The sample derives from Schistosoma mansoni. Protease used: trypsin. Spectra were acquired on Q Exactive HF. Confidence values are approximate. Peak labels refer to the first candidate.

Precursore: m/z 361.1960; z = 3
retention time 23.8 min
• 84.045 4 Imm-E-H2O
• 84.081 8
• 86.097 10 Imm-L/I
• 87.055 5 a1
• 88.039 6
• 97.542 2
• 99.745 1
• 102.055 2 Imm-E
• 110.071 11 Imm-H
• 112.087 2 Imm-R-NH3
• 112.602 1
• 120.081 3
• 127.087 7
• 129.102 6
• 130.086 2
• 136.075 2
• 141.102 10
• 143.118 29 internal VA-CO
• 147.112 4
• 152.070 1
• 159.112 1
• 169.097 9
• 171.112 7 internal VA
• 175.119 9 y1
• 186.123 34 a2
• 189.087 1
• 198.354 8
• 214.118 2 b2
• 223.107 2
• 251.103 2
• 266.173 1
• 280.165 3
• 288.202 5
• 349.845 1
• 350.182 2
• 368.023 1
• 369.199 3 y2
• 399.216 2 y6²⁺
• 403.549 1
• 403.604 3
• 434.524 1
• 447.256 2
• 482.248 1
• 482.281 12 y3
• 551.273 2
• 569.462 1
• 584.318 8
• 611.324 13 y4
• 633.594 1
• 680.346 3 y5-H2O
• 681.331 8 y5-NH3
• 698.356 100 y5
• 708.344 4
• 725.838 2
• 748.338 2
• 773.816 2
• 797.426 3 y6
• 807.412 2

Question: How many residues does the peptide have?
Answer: A total of 9 residues.

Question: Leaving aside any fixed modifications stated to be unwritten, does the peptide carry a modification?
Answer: Yes, it carries carbamidomethylation on H8.

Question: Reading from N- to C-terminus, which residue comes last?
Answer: Arginine (R)

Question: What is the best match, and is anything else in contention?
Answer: NVAVSEIH[+57.0215]R, 90%

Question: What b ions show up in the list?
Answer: b2.

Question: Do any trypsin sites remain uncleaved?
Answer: None were missed.